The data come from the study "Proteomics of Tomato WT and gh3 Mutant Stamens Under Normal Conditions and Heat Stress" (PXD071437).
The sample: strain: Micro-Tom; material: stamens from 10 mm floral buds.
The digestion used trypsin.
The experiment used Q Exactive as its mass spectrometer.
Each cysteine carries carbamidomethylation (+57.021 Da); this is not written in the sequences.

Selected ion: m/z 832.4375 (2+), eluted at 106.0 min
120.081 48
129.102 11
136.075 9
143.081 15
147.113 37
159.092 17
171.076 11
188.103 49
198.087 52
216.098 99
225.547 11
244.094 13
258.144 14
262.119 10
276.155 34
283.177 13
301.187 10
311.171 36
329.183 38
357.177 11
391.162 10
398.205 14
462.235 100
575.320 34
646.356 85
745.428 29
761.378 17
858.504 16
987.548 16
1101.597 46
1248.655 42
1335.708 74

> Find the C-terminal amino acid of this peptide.
K, lysine.

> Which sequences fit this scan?
NTLSFNELVAIWEK
Match confidence: 99%

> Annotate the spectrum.
- y1 +K, 147.113
- y2 +E, 276.155
- y3 +W, 462.235
- y4 +I, 575.320
- y5 +A, 646.356
- y6 +V, 745.428
- y7 +L, 858.504
- y8 +E, 987.548
- y9 +N, 1101.597
- y10 +F, 1248.655
- y11 +S, 1335.708
- b2 +NT, 216.098
- b3 +L, 329.183
- y1-H2O, 129.102
- y2-H2O, 258.144
- b2-H2O, 198.087
- b3-H2O, 311.171
- b4-H2O, 398.205
- a2, 188.103
- a3, 301.187
- int NE, 244.094
- int FN, 262.119
- int NEL, 357.177
- int FNE, 391.162
- immonium F, 120.081
- immonium W, 159.092

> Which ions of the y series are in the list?
y1, y2, y3, y4, y5, y6, y7, y8, y9, y10 and y11.

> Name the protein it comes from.
NmrA-like domain-containing protein (LOC101264213, A0A3Q7G7I0), residues 219 to 232.

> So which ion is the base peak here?
Ion y3 is the peak at m/z 462.235: the last 3 residues (WEK), charge 1+.